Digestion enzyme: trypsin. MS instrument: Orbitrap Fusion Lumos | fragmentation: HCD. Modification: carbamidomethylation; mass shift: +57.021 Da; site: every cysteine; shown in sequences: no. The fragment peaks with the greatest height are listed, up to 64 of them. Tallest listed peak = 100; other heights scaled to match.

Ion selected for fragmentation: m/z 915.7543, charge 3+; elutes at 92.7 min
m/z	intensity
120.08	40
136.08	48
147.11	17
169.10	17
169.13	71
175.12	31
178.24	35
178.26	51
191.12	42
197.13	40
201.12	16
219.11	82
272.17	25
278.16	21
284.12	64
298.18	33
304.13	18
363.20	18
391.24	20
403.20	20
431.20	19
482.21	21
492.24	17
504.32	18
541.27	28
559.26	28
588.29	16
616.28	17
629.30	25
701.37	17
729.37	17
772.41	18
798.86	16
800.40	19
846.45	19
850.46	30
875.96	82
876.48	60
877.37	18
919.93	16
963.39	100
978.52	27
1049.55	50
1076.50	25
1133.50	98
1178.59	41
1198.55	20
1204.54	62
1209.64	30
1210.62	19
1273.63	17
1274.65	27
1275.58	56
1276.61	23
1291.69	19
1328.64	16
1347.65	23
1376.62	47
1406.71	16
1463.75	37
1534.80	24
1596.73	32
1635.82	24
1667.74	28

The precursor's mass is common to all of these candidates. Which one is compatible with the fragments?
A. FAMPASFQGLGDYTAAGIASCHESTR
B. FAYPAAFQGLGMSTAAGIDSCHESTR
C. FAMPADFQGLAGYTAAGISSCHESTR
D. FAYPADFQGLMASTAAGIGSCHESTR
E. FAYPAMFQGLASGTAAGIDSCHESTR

C = FAMPADFQGLAGYTAAGISSCHESTR. Matched b and y ions: 7 for A, 5 for B, 16 for C, 5 for D and 5 for E.

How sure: 99%
Marked peaks: [(120.08, "F immonium"), (136.08, "Y immonium"), (175.12, "y1"), (191.12, "a2"), (219.11, "b2"), (284.12, "internal-PAD"), (363.20, "y3"), (482.21, "y8++"), (492.24, "y4"), (629.30, "y5"), (798.86, "y15++"), (963.39, "y8"), (1076.50, "y9"), (1133.50, "y10"), (1198.55, "y23++"), (1204.54, "y11"), (1275.58, "y12"), (1376.62, "y13"), (1596.73, "y15"), (1667.74, "y16")]